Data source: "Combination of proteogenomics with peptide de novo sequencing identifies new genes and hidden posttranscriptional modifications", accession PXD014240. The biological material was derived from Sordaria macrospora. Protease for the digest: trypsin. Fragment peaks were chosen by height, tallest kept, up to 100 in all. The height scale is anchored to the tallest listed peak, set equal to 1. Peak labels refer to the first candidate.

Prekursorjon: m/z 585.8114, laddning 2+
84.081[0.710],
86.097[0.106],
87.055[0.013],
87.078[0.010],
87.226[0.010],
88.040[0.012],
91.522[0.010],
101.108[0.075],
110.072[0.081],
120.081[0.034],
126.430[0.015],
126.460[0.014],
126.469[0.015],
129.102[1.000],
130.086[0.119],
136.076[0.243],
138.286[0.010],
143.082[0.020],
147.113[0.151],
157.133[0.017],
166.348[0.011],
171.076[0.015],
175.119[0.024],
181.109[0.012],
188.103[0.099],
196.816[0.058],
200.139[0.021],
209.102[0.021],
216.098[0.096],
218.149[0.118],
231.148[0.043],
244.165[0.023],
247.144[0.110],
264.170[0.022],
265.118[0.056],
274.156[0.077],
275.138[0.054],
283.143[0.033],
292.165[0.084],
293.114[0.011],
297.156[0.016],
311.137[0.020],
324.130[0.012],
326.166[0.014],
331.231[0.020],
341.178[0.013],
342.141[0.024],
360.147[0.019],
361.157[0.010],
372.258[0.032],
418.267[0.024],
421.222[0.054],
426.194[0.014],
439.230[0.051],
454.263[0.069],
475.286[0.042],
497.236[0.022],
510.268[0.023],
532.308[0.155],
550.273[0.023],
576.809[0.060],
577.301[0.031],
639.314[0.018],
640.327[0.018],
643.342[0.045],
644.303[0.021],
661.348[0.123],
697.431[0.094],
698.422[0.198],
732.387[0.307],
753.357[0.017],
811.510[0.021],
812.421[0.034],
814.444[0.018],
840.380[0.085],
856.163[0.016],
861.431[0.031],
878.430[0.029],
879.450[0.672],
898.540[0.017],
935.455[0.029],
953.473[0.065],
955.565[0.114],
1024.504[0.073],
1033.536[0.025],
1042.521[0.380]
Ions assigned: 84.081 immonium K-NH3; 86.097 immonium L/I; 101.108 a1; 120.081 immonium F; 129.102 y1-H2O; 130.086 y1-NH3; 136.076 immonium Y; 147.113 y1; 200.139 y2-H2O; 218.149 y2; 264.170 a2; 274.156 b2-H2O; 275.138 b2-NH3; 283.143 int YF-CO; 292.165 b2; 311.137 int YF; 331.231 y3; 418.267 y4; 421.222 b3-H2O; 439.230 b3; 475.286 y5; 510.268 b4; 532.308 y6; 576.809 p-H2O++; 577.301 p-NH3++; 639.314 b5; 643.342 y7-H2O; 661.348 y7; 732.387 y8; 753.357 b7; 840.380 b8; 861.431 y9-H2O; 879.450 y9; 935.455 b9-H2O; 953.473 b9; 1024.504 b10; 1042.521 y10
Plausible peptides:
1. KYFAEGGSLAK	99%
Mods: none
Molecular formula: C54H83N13O16
Cleavages seen: 10 of 10
Organism: Sordaria macrospora
Precursor neutral mass: 1169.608 Da